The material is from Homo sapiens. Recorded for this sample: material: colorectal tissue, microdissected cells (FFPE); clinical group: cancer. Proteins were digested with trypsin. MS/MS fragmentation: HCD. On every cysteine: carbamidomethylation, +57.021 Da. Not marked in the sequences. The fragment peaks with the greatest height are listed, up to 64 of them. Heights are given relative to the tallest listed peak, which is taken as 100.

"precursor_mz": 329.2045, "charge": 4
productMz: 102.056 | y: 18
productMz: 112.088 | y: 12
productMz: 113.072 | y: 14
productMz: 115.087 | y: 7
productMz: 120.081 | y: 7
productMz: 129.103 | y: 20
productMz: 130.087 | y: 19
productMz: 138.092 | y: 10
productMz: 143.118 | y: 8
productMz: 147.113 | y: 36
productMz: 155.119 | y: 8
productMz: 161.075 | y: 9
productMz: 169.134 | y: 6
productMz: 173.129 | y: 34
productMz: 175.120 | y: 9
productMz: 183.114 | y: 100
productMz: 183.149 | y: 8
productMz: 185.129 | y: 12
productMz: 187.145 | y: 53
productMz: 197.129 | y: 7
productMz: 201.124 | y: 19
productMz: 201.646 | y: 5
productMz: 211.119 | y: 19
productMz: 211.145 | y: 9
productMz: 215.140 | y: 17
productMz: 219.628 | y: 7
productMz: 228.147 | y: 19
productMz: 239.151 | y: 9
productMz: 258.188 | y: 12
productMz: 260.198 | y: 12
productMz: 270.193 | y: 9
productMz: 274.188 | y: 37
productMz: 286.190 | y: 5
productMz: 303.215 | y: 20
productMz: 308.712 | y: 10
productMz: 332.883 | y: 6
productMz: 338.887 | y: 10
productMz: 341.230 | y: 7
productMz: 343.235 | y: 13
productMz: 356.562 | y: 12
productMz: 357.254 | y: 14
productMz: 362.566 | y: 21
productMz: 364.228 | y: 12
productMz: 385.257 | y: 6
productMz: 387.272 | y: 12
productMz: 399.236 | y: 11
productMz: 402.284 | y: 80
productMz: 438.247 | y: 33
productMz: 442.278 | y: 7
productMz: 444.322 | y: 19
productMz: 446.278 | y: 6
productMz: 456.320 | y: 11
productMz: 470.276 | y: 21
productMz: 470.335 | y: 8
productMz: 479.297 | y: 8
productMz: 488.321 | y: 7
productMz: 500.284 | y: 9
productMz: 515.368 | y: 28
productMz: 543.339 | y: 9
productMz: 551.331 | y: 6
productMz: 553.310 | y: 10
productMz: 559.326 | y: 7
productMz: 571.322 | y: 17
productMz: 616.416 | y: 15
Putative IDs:
1) EVARLETLVRK - 0.99
Chemical formula: C57H104N18O17; Calculated monoisotopic mass: 1312.7827 Da; Precursor error: +4.7 ppm; Protein's organism: Homo sapiens; Observed mass: 1312.789 Da; Residues whose order the peaks leave open: E1-V2, R4-E6
Ions assigned: a1 = 102.056; imm(R-NH3) = 112.088; y1-H2O = 129.103; y1-NH3 = 130.087; y1 = 147.113; a2 = 201.124; y3 2+ = 201.646; b4-H2O 2+ = 219.628; y4 2+ = 258.188; y2-NH3 = 286.190; y2 = 303.215; y5 2+ = 308.712; y8 3+ = 338.887; int(ARL) = 341.230; y9 3+ = 362.566; y6-H2O 2+ = 364.228; y3-NH3 = 385.257; int(RLE) = 399.236; y3 = 402.284; b4-H2O = 438.247; int(ARLE) = 470.276; int(RLET) = 500.284; y4 = 515.368; y9 2+ = 543.339; b5-H2O = 551.331; y5 = 616.416